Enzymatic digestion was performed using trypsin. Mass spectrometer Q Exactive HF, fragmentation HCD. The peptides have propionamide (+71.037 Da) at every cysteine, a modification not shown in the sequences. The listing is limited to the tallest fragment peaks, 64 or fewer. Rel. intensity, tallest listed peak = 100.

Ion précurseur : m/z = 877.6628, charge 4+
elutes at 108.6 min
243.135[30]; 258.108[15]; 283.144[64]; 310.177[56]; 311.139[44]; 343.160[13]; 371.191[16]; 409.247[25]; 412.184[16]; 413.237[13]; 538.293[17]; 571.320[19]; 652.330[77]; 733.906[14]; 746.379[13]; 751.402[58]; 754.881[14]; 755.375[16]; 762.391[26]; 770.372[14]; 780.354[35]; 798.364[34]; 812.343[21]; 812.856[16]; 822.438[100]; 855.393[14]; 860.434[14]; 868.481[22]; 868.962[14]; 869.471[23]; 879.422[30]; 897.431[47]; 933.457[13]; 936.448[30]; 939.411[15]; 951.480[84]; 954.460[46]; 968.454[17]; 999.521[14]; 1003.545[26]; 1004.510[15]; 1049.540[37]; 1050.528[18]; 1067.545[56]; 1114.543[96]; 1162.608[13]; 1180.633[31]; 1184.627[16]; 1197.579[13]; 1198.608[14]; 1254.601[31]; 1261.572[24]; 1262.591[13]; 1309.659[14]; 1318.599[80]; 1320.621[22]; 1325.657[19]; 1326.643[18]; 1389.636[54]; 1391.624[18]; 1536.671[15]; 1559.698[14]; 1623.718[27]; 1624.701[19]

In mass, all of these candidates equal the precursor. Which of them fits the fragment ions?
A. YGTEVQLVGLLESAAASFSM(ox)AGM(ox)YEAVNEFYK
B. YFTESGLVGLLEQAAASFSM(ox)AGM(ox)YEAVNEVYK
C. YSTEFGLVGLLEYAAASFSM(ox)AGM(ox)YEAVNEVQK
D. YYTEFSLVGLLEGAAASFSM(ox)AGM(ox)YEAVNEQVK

B, peptide YFTESGLVGLLEQAAASFSM(ox)AGM(ox)YEAVNEVYK. Matched ions (b and y): 1 for A, 22 for B, 6 for C and 0 for D.

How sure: 0.99
Peaks accounted for:
822.438 y7
1114.543 y9
951.480 y8
1318.599 y11
652.330 y5
283.144 a2
751.402 y6
310.177 y2
1067.545 b10
1389.636 y12
897.431 b8
954.460 b9
311.139 b2
1049.540 b10-H2O
780.354 b7-H2O
798.364 b7
1254.601 y11-CH4SO
1180.633 b11
936.448 b9-H2O
879.422 b8-H2O
243.135 int(LE)
1623.718 y14
409.247 y3
1261.572 y10
812.343 y14²⁺
538.293 y4
371.191 int(LEQ)
412.184 b3
1536.671 y13
258.108 int(EQ)
770.372 a7
1559.698 y14-CH4SO
1309.659 b12
343.160 int(VNE)
413.237 int(GLLE)
1162.608 b11-H2O
1197.579 y10-CH4SO
933.457 y8-H2O